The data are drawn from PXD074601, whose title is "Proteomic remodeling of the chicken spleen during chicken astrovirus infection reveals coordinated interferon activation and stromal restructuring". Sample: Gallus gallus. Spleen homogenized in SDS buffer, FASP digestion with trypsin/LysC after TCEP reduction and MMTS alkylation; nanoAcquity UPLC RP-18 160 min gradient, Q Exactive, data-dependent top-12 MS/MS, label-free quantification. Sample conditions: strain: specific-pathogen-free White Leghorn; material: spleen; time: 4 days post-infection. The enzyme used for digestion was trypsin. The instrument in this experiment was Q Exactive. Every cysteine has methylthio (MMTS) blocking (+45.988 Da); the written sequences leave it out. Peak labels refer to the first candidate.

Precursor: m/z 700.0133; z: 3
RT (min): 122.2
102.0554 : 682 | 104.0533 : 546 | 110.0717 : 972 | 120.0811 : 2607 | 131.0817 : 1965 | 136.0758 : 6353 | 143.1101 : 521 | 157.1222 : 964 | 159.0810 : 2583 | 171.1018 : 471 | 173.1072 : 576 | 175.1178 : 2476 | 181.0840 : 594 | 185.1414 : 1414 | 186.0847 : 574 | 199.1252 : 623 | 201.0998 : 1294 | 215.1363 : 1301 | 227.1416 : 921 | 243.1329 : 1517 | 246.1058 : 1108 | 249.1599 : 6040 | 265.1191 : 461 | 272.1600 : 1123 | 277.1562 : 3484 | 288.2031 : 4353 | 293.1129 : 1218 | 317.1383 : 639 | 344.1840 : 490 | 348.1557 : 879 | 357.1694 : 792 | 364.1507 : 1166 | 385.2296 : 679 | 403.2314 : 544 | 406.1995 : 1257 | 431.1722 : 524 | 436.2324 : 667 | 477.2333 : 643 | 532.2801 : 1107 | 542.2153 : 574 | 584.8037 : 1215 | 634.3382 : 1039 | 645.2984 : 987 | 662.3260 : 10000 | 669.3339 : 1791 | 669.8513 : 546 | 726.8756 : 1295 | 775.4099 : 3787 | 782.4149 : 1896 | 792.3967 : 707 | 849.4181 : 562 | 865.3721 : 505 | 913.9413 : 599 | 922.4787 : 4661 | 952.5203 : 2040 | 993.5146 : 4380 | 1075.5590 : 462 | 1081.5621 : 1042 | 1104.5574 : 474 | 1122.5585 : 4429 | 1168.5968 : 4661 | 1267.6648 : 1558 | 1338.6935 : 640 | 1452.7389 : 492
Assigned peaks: 175.12 = y1, 288.20 = y2, 403.23 = y3, 532.28 = y4, 669.33 = y5, 782.41 = y6, 952.52 = y8, 1081.56 = y9, 1168.60 = y10, 584.80 = y10^2, 1267.66 = y11, 634.34 = y11^2, 1338.69 = y12, 669.85 = y12^2, 1452.74 = y13, 726.88 = y13^2, 792.40 = y14^2, 849.42 = y15^2, 913.94 = y16^2, 272.16 = b3, 131.08 = a2, 431.17 = int(NMNA), 102.06 = Imm-E, 104.05 = Imm-M, 110.07 = Imm-H
Proposed peptide: SALENMNAVSEGILHEDLR [very strong, 99%]
PTMs: none; Mass error: +1.0 ppm; Explained intensity: 32%; Bonds covered: 15 of 18; Precursor neutral mass: 2097.018 Da; Cleavage: one end was not made by the enzyme